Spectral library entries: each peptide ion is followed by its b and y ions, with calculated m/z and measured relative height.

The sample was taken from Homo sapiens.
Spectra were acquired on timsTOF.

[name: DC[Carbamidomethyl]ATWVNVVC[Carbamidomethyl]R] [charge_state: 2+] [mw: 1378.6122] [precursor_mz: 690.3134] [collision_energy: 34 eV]
276.065=644 b2|335.150=513 y2|434.218=631 y3|448.150=532 b4|533.286=375 y4|
647.329=999 y5|733.297=453 b6|746.398=368 y6|932.477=493 y7|1033.525=210 y8|
1104.562=348 y9
$$$$

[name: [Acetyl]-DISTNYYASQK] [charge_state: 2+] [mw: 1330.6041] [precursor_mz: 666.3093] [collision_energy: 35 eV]
271.129=472 b2|358.161=500 b3|362.203=236 y3|433.241=740 y4|459.209=195 b4|
573.251=263 b5|596.304=164 y5|736.315=390 b6|759.367=281 y6|873.410=350 y7|
899.378=304 b7|970.415=223 b8|974.458=581 y8|1061.490=999 y9
$$$$

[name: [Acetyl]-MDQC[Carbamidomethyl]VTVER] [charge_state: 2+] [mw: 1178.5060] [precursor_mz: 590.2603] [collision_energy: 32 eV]
304.162=760 y2|403.230=500 y3|417.144=552 b3|504.278=999 y4|577.174=432 b4|
603.346=253 y5|763.377=500 y6|891.435=432 y7|1006.462=589 y8
$$$$

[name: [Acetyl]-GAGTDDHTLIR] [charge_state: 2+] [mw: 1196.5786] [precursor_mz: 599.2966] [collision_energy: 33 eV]
401.287=362 y3|502.335=783 y4|559.199=519 b6|639.394=852 y5|754.421=696 y6|
797.306=754 b8|869.448=999 y7|910.390=754 b9|970.495=842 y8|1027.517=656 y9|
1098.554=304 y10
$$$$

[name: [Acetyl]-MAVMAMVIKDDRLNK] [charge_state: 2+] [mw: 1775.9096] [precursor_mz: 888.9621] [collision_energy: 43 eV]
261.156=946 y2|374.240=681 y3|530.341=875 y4|645.368=495 y5|760.395=999 y6|
889.434=964 b8|1247.583=866 b11|1516.768=345 b13
$$$$

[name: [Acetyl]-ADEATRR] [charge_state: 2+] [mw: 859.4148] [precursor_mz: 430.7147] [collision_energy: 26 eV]
229.082=982 b2|358.124=999 b3|429.162=586 b4|432.268=454 y3|503.305=256 y4|
530.209=413 b5|632.347=553 y5|686.310=710 b6|747.374=363 y6
$$$$

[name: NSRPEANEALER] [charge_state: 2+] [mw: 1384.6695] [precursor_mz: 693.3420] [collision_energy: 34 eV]
304.162=515 y2|358.183=242 b3|455.236=152 b4|488.283=999 y4|584.279=354 b5|
617.325=345 y5|655.316=282 b6|731.368=291 y6|769.359=148 b7|802.405=766 y7|
898.401=403 b8|931.448=672 y8|969.438=215 b9|1028.501=542 y9|1082.522=139 b10|
1184.602=340 y10|1211.565=318 b11
$$$$

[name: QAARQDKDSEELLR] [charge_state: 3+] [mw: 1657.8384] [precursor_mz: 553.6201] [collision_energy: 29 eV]
288.203=472 y2|401.287=236 y3|530.330=356 y4|552.780=328 y9^2|555.300=694 b5|
565.265=389 b10^2|629.787=319 b11^2|686.329=638 b12^2|730.379=213 y12^2|742.871=555 b13^2|
765.897=999 y13^2|861.431=153 y7|913.449=157 b8|1129.523=356 b10|1258.566=231 b11
$$$$

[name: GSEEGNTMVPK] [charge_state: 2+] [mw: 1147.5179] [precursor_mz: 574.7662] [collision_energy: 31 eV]
244.166=435 y2|274.103=512 b3|343.234=999 y3|575.322=606 y5|689.365=589 y6|
746.387=675 y7|875.429=376 y8|1004.472=239 y9
$$$$

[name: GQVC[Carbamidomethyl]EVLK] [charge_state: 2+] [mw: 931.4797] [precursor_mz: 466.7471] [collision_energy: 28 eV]
260.197=293 y2|285.156=369 b3|359.265=151 y3|445.186=275 b4|488.308=417 y4|
648.339=999 y5|673.297=94 b6|747.407=854 y6|786.381=242 b7
$$$$

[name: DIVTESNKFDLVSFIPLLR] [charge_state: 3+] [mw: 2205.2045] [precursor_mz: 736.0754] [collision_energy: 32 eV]
229.118=238 b2|249.674=804 y4^2|306.216=688 y5^2|328.187=268 b3|401.287=597 y3|
429.234=932 b4|472.800=646 y8^2|498.340=792 y4|558.277=445 b5|575.275=432 b10^2|
611.424=853 y5|631.817=999 b11^2|681.351=731 b12^2|724.867=621 b13^2|758.492=420 y6|
759.352=286 b7|824.975=719 y14^2|845.524=737 y7|889.496=225 y15^2|940.020=603 y16^2|
944.593=548 y8|989.554=341 y17^2|1034.515=299 b9|1149.542=262 b10|1262.626=262 b11|
1361.695=213 b12|1595.795=512 b14
$$$$

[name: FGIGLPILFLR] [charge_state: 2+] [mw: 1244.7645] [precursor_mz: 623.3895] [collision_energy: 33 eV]
375.203=580 b4|435.271=842 y3|488.287=565 b5|548.355=212 y4|661.440=207 y5|
758.492=999 y6|871.576=207 y7|928.598=580 y8|1041.682=177 y9|1098.703=182 y10
$$$$

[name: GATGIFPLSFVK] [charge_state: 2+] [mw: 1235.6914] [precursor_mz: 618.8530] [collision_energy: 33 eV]
246.181=233 y2|287.135=364 b4|393.250=299 y3|400.219=342 b5|480.282=237 y4|
547.287=171 b6|593.366=152 y5|690.419=999 y6|757.424=405 b8|837.487=868 y7|
950.571=392 y8|1007.592=137 y9|1090.593=137 b11|1108.640=106 y10
$$$$